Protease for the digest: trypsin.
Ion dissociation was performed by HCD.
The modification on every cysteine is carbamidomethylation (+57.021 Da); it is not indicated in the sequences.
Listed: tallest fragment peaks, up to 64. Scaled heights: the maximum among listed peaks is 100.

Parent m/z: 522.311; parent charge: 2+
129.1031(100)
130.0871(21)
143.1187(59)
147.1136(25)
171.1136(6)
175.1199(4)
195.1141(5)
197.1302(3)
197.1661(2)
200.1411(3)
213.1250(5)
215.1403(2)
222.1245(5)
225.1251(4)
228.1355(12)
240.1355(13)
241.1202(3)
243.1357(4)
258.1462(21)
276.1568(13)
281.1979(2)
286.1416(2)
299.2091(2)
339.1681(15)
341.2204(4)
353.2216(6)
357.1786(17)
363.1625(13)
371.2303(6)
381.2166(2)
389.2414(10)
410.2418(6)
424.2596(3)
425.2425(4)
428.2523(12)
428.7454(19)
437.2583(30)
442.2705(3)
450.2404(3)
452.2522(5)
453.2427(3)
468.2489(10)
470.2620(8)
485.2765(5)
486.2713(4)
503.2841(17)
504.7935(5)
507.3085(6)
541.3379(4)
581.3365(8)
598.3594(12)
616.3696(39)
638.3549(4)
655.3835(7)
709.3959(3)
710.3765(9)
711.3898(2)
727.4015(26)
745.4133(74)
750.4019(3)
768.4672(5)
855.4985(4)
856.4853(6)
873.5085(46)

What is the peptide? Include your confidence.
GIKELNLEK
Estimated confidence: 99%

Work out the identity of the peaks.
129.1031 y1-H2O+, 130.0871 y1-NH3+, 143.1187 a2+, 147.1136 y1+, 171.1136 b2+, 200.1411 LN-CO internal, 215.1403 EL-CO internal, 225.1251 EL-H2O internal, 228.1355 LN internal, 243.1357 EL internal, 258.1462 y2-H2O+, 276.1568 y2+, 281.1979 b3-H2O+, 299.2091 b3+, 339.1681 ELN-H2O internal, 341.2204 LNL internal, 357.1786 ELN internal, 371.2303 y3-H2O+, 389.2414 y3+, 410.2418 b4-H2O+, 428.2523 b4+, 428.7454 y7-NH3++, 437.2583 y7++, 470.2620 ELNL internal, 485.2765 y4-H2O+, 503.2841 y4+, 541.3379 b5+, 598.3594 y5-H2O+, 616.3696 y5+, 638.3549 b6-NH3+, 655.3835 b6+, 727.4015 y6-H2O+, 745.4133 y6+, 768.4672 b7+, 855.4985 y7-H2O+, 856.4853 y7-NH3+, 873.5085 y7+

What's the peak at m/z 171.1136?
The peak at m/z 171.1136 comes from b2+, that is, the first 2 residues (GI), charge 1+.

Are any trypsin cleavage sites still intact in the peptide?
Cleavage was missed after K3, for a total of 1.